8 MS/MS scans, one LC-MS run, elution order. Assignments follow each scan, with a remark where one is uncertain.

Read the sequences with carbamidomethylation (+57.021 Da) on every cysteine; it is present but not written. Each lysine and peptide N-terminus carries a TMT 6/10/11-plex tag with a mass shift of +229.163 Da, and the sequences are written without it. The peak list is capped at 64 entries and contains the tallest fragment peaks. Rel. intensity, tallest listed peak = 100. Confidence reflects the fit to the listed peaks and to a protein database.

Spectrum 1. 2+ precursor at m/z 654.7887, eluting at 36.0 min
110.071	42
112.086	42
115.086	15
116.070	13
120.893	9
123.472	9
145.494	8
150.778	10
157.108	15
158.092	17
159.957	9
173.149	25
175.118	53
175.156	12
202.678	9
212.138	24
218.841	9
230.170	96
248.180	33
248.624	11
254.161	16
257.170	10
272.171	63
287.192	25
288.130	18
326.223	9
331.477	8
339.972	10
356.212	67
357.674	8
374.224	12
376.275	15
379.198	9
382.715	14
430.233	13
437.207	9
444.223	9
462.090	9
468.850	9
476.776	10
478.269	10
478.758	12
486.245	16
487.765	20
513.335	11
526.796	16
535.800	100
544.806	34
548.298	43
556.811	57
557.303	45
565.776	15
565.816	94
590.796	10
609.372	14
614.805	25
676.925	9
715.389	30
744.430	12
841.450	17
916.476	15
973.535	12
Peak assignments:
- 175.12: y1
- 272.17: y2
- 287.19: b1
- 157.11: y1-H2O
- 158.09: y1-NH3
- 254.16: y2-H2O
- 356.21: b2-H3PO4
- 609.37: b4-H3PO4
- 112.09: imm. R-NH3
- 230.17: tag ion
Peptide: GS[+79.9663]PRYS[+79.9663]PR
Certainty: 0.65
Competing matches: GSPRY[+79.9663]S[+79.9663]PR (0.30)
Same sequence; the site is what is uncertain.

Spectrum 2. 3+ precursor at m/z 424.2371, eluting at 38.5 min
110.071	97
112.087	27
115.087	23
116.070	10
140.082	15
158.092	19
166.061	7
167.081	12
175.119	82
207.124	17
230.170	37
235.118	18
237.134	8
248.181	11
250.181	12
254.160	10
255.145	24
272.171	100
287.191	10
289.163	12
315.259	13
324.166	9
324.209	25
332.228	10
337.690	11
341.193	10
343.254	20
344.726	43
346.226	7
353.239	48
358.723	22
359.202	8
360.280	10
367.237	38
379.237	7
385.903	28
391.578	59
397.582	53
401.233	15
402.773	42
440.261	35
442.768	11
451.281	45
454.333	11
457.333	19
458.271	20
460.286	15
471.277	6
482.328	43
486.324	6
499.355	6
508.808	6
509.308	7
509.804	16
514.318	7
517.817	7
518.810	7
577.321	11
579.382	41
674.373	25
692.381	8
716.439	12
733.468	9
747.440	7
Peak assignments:
- 175.12: y1
- 272.17: y2
- 343.25: b1
- 499.36: b2
- 250.18: b2(2+)
- 733.47: b4
- 367.24: b4(2+)
- 158.09: y1-NH3
- 254.16: y2-H2O
- 255.15: y2-NH3
- 341.19: y3-H3PO4
- 440.26: y4-H3PO4
- 577.32: y5-H3PO4
- 289.16: y5-H3PO4(2+)
- 674.37: y6-H3PO4
- 337.69: y6-H3PO4(2+)
- 482.33: b2-NH3
- 579.38: b3-NH3
- 716.44: b4-NH3
- 358.72: b4-NH3(2+)
- 451.28: b6-H3PO4(2+)
- 315.26: a1
- 391.58: p-H3PO4(3+)
- 207.12: PH-CO internal
- 235.12: PH internal
- 237.13: HV internal
- 110.07: imm. H
- 112.09: imm. R-NH3
- 230.17: tag ion
Peptide: LRPHVS[+79.9663]PR
Certainty: 0.99

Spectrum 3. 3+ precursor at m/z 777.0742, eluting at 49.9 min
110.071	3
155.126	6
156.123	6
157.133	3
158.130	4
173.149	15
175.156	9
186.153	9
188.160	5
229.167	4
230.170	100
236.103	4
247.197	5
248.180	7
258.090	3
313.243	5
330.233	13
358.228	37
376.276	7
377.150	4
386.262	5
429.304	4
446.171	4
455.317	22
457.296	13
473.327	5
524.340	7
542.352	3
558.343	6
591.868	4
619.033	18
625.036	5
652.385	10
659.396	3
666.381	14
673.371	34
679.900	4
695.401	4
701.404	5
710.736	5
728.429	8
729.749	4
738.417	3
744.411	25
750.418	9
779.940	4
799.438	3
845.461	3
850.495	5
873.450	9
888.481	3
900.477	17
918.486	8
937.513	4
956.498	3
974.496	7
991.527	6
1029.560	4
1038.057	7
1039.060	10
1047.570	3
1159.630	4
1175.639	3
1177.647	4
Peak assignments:
- 377.15: y3
- 358.23: b1
- 457.30: b2
- 558.34: b3
- 673.37: b4
- 744.41: b5
- 873.45: b6
- 974.50: b7
- 666.38: b8(2+)
- 446.17: y4-H3PO4
- 900.48: y6-H3PO4
- 679.90: y8-H3PO4(2+)
- 779.94: y10-H3PO4(2+)
- 937.51: y13-H3PO4(2+)
- 330.23: a1
- 429.30: a2
- 659.40: AETK internal
- 230.17: tag ion
Peptide: QVTDAETKPKS[+79.9663]PCT
Certainty: 0.95

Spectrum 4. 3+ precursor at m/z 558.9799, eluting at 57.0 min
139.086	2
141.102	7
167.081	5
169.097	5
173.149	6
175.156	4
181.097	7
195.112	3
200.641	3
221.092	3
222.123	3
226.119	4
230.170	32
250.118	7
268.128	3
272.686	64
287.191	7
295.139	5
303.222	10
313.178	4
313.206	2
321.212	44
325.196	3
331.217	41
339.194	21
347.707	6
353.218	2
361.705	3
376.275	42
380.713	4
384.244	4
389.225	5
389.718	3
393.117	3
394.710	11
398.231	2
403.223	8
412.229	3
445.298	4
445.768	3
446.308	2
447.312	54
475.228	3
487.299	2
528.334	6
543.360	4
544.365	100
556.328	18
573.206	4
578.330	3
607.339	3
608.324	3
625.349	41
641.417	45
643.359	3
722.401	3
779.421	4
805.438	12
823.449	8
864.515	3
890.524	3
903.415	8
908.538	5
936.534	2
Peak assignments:
- 376.28: y1
- 447.31: y2
- 544.37: y3
- 272.69: y3(2+)
- 641.42: y4
- 321.21: y4(2+)
- 331.22: b1
- 556.33: b3
- 625.35: b4-H3PO4
- 722.40: b5-H3PO4
- 823.45: b6-H3PO4
- 903.42: b6-H2O
- 936.53: b7-H3PO4
- 303.22: a1
- 528.33: a3
- 141.10: PA-CO internal
- 169.10: PA internal
- 195.11: PP internal
- 226.12: PQ internal
- 393.12: PQS[+79.9663] internal
- 230.17: tag ion
Peptide: TPQS[+79.9663]PTLPPAK
Certainty: 0.99

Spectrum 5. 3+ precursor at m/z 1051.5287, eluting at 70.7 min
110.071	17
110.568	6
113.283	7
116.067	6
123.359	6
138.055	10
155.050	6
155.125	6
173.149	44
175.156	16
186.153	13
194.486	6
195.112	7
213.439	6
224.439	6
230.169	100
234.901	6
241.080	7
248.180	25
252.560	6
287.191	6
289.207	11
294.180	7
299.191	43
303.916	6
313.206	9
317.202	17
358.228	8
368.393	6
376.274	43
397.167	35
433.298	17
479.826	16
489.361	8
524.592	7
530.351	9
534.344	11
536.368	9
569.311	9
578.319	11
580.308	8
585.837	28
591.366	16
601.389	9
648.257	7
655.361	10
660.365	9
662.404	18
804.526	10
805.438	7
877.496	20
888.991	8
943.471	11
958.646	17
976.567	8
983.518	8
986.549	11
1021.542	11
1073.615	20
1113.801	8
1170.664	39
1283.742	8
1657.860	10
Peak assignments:
- 376.27: y1
- 433.30: y2
- 534.34: y3
- 591.37: y4
- 662.40: y5
- 877.50: y7
- 976.57: y8
- 1073.62: y9
- 1170.66: y10
- 585.84: y10(2+)
- 1283.74: y11
- 397.17: b1
- 655.36: b5-H3PO4
- 569.31: b9-H3PO4(2+)
- 294.18: PPV internal
- 580.31: PPVSQA internal
- 230.17: tag ion
Peptide: S[+79.9663]PTSAPTQRLS[+79.9663]PGEALPPVSQAGTGK
Certainty: 0.85
Competing matches: SPTS[+79.9663]APTQRLS[+79.9663]PGEALPPVSQAGTGK (0.05)
Same sequence; the site is what is uncertain.

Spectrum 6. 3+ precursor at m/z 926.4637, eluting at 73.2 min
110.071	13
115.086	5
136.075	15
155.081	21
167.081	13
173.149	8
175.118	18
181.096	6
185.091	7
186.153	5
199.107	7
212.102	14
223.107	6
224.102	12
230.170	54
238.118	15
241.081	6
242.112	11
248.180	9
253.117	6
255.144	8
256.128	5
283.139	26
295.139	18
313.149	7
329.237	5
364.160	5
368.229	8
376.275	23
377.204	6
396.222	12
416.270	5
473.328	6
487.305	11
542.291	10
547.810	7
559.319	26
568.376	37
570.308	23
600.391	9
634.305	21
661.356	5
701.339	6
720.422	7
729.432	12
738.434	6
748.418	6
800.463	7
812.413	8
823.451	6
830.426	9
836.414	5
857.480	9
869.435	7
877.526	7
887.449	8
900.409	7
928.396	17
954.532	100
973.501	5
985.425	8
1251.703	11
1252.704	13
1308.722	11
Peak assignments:
- 175.12: y1
- 559.32: y5
- 800.46: y8
- 857.48: y9
- 954.53: y10
- 1251.70: y13
- 1308.72: y14
- 377.20: b1
- 928.40: b6
- 985.43: b7
- 542.29: y5-NH3
- 634.31: b4-H3PO4
- 830.43: b6-H3PO4
- 887.45: b7-H3PO4
- 900.41: a6
- 212.10: GPG internal
- 224.10: GPS-H2O internal
- 238.12: PGT-H2O internal
- 242.11: GPS internal
- 256.13: PGT internal
- 283.14: PGGA internal
- 313.15: GPGT internal
- 396.22: PGGAL internal
- 230.17: tag ion
- 1252.70: y13 isotope
Peptide: M[+15.9949]TSS[+79.9663]PVGPGTASAGPSLPGGALPTSVR
Certainty: 0.65
Competing matches: M[+15.9949]TS[+79.9663]SPVGPGTASAGPSLPGGALPTSVR (0.20); M[+15.9949]T[+79.9663]SSPVGPGTASAGPSLPGGALPTSVR (0.10)
Same sequence; the site is what is uncertain.

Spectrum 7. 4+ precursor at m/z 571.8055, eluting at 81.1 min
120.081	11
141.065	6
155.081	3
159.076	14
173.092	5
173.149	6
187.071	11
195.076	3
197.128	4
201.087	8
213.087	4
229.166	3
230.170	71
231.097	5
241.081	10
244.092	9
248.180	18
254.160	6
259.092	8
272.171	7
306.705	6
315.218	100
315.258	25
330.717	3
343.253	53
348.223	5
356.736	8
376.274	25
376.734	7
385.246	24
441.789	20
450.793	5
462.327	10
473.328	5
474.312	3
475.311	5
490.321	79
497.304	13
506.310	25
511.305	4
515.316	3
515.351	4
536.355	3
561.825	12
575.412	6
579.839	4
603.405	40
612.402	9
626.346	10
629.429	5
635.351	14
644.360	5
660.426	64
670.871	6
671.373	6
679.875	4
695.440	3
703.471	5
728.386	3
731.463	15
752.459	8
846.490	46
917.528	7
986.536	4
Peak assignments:
- 376.27: y1
- 629.43: y3
- 315.22: y3(2+)
- 343.25: b1
- 490.32: b2
- 603.41: b3
- 660.43: b4
- 731.46: b5
- 846.49: b6
- 917.53: b7
- 515.35: y2-NH3
- 612.40: y3-NH3
- 306.71: y3-NH3(2+)
- 356.74: y4-H3PO4(2+)
- 385.25: y5-H3PO4(2+)
- 441.79: y6-H3PO4(2+)
- 506.31: y7-H3PO4(2+)
- 635.35: y9-H3PO4(2+)
- 670.87: y10-H3PO4(2+)
- 728.39: y11-H3PO4(2+)
- 315.26: a1
- 462.33: a2
- 575.41: a3
- 703.47: a5
- 159.08: AD-CO internal
- 173.09: AE-CO internal
- 187.07: AD internal
- 201.09: AE internal
- 231.10: EE-CO internal
- 241.08: EE-H2O internal
- 244.09: GAD internal
- 254.16: PR internal
- 259.09: EE internal
- 120.08: imm. F
- 230.17: tag ion
- 671.37: y10-H3PO4(2+) isotope
Peptide: IFLGADAEEEIGT[+79.9663]PRK
Certainty: 0.99

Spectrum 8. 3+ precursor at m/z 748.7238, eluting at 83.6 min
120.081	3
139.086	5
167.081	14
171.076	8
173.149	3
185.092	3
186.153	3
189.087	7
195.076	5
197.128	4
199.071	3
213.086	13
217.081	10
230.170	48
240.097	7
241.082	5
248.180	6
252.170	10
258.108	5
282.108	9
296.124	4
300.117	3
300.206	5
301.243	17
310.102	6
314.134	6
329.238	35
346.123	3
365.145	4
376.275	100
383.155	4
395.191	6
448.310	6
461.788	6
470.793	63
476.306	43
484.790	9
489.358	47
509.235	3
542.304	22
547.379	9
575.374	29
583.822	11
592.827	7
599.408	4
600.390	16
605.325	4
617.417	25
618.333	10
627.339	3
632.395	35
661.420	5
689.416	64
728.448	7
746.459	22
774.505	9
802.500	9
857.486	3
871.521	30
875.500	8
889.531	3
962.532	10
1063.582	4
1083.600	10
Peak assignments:
- 376.28: y1
- 489.36: y2
- 617.42: y3
- 746.46: y4
- 875.50: y5
- 962.53: y6
- 1063.58: y7
- 329.24: b1
- 476.31: b2
- 575.37: b3
- 632.40: b4
- 689.42: b5
- 802.50: b6
- 599.41: y3-H2O
- 600.39: y3-NH3
- 728.45: y4-H2O
- 857.49: y5-H2O
- 871.52: b7-H3PO4
- 1083.60: b9-H3PO4
- 301.24: a1
- 448.31: a2
- 547.38: a3
- 661.42: a5
- 774.51: a6
- 171.08: TS-H2O internal
- 185.09: PD-CO internal
- 189.09: TS internal
- 199.07: DT-H2O internal
- 213.09: PD internal
- 217.08: DT internal
- 240.10: EQ-H2O internal
- 258.11: EQ internal
- 296.12: PDT-H2O internal
- 314.13: PDT internal
- 346.12: SEE internal
- 120.08: imm. F
- 230.17: tag ion
Peptide: VFVGGLS[+79.9663]PDTSEEQIK
Certainty: 0.99

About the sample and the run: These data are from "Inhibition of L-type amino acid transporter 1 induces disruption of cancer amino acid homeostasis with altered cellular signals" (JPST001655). The sample was sourced from Homo sapiens. Phosphoproteomics of three human biliary tract cancer cell lines treated briefly with the LAT1 inhibitor JPH203 versus untreated controls. Cells were treated for 15 or 30 minutes to find immediate phosphorylation signaling changes. Enzymatic digestion was performed using trypsin. Analysis was carried out on Q Exactive.